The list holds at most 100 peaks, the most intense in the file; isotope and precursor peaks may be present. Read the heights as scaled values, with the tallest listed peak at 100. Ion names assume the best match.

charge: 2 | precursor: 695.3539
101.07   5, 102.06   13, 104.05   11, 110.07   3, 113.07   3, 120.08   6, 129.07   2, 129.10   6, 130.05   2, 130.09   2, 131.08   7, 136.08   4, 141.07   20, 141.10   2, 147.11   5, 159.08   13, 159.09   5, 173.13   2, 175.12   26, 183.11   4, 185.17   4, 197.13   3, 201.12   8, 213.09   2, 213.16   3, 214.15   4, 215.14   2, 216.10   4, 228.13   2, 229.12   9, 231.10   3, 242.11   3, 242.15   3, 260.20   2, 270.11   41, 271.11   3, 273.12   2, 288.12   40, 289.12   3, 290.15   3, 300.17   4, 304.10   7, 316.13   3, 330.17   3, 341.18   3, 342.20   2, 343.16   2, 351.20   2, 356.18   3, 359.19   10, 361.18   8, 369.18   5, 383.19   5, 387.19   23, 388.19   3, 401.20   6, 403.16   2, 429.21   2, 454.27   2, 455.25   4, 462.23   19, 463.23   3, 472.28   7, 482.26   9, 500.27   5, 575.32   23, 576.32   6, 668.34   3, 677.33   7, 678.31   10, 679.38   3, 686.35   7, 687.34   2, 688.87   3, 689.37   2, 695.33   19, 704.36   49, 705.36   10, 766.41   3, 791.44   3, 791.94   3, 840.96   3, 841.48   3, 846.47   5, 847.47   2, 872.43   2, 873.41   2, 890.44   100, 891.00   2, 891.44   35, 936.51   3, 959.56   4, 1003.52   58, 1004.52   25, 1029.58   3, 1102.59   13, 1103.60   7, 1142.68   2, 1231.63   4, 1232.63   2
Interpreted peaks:
| m/z | ion |
|---|---|
| 102.06 | immonium E |
| 131.08 | a2 |
| 141.07 | b2-H2O |
| 159.08 | b2 |
| 159.09 | immonium W |
| 175.12 | y1 |
| 185.17 | internal VL-CO |
| 197.13 | internal IT-H2O |
| 201.12 | internal EV-CO |
| 213.09 | internal TE-H2O |
| 213.16 | internal VL |
| 215.14 | internal IT |
| 229.12 | internal EV |
| 231.10 | internal TE |
| 270.11 | b3-H2O |
| 271.11 | b3-H2O isotope |
| 273.12 | y2-NH3 |
| 288.12 | b3 |
| 289.12 | b3 isotope |
| 290.15 | y2 |
| 300.17 | internal LW |
| 316.13 | internal WE |
| 330.17 | internal TEV |
| 342.20 | internal EVL |
| 359.19 | a4 |
| 361.18 | y3 |
| 369.18 | b4-H2O |
| 387.19 | b4 |
| 388.19 | b4 isotope |
| 401.20 | internal ITAD |
| 429.21 | internal LWE |
| 462.23 | y4 |
| 463.23 | y4 isotope |
| 472.28 | a5 |
| 482.26 | b5-H2O |
| 500.27 | b5 |
| 575.32 | y5 |
| 576.32 | y5 isotope |
| 668.34 | b6-H2O |
| 686.35 | b6 |
| 687.34 | y6-NH3 |
| 704.36 | y6 |
| 705.36 | y6 isotope |
| 872.43 | y7-H2O |
| 873.41 | y7-NH3 |
| 890.44 | y7 |
| 891.44 | y7 isotope |
| 1003.52 | y8 |
| 1004.52 | y8 isotope |
| 1102.59 | y9 |
| 1103.60 | y9 isotope |
| 1231.63 | y10 |
| 1232.63 | y10 isotope |
Assignment: GTEVLWEITADR (prob. 99%)
Modifications: none; Theoretical neutral mass: 1388.6936 Da; Precursor mass error: -0.2 ppm; Explained intensity: 78%; Bonds covered: 10 of 11; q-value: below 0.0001; Protein: DUF861 domain-containing protein (GPY51_15605, A0A6L9JRA9); Protein's organism: Photorhabdus laumondii; Order not fixed by the main ion series: G1-T2

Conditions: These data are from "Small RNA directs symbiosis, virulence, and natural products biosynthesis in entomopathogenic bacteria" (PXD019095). The sample was sourced from Photorhabdus laumondii. Digestion protease: trypsin. Recorded on Q Exactive.